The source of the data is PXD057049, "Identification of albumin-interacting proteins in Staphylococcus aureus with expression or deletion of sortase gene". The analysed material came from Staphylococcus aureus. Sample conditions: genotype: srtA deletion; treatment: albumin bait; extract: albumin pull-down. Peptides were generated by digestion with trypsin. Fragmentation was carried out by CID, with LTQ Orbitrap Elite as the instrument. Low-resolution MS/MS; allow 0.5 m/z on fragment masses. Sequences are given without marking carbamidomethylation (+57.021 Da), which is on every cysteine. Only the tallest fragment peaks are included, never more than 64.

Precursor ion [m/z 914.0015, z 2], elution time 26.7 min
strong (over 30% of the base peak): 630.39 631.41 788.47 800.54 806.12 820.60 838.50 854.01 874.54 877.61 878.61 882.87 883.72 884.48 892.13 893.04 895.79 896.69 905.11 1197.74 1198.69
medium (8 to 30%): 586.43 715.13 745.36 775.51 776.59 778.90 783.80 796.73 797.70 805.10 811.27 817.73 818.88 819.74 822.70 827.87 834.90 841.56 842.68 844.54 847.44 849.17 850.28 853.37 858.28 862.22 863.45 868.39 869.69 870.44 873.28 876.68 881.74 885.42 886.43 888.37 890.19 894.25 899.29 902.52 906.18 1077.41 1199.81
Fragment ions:
630.39  y6
745.36  y7 +D
874.54  y8 +E
715.13  y13 2+
1197.74  b11
905.11  precursor-H2O 2+
631.41  y6 13C
1198.69  b11 13C
Best candidate: IVGERVSIVEDTPGVTR, probability 90%
PTMs: none
Formula: C78H135N23O27
Monoisotopic mass: 1825.9898 Da
Error: -0.7 ppm
Bond coverage: 4 of 16
Species: Staphylococcus aureus
Measured neutral mass: 1825.988 Da